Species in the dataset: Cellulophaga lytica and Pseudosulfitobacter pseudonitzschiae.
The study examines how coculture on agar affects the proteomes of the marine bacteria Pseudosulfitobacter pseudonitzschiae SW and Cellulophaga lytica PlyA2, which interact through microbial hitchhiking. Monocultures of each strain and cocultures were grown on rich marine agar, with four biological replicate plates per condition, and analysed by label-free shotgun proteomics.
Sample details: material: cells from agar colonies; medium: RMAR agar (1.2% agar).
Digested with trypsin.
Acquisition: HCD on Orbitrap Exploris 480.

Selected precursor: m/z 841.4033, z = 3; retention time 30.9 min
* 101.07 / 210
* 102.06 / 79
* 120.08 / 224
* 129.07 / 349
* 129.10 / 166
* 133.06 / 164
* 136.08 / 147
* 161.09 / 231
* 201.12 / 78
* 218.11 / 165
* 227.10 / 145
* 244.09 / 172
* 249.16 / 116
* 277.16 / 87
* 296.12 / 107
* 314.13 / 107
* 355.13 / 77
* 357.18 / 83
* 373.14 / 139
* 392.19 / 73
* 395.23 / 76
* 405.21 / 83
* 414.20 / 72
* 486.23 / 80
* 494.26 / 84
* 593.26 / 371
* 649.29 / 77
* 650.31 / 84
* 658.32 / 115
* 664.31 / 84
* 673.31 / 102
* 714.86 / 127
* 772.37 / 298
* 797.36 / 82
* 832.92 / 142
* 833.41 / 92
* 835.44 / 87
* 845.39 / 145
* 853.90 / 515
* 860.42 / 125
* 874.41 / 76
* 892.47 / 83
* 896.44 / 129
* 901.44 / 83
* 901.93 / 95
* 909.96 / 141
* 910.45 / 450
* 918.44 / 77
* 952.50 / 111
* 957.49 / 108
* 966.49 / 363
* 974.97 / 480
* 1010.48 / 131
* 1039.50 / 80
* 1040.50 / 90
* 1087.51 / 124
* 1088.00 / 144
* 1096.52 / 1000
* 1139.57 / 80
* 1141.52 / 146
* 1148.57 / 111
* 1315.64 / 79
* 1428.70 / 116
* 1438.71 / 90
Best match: IYQMHSNKQNAIDYIEAGDIGAA, very strong
Molecular formula: C109H168N30O37S; Protein: Elongation factor G (fusA, F0REZ0); Species: Cellulophaga lytica; Observed mass: 2521.188 Da; Peptide ends: one end was not made by the enzyme; Residues the ladder does not order: I1-Y2, M4-H5, S6-A11, G18-D19
Fragment ions: imm. Q (101.07), imm. E (102.06), internal AG (129.07), imm. Y (136.08), y2 (161.09), y3 (218.11), internal AGD (244.09), a2 (249.16), b2 (277.16), internal AGDI (357.18), internal EAGD (373.14), internal IDY (392.19), b3 (405.21), internal NAID (414.20), b11^2 (658.32), b5 (673.31), b12^2 (714.86), b13^2 (772.37), b14-NH3^2 (845.39), b14^2 (853.90), b15-H2O^2 (901.44), b15-NH3^2 (901.93), b15^2 (910.45), b16^2 (974.97), b17^2 (1010.48), b19-H2O^2 (1087.51), b19-NH3^2 (1088.00), b19^2 (1096.52), b11 (1315.64), b12 (1428.70)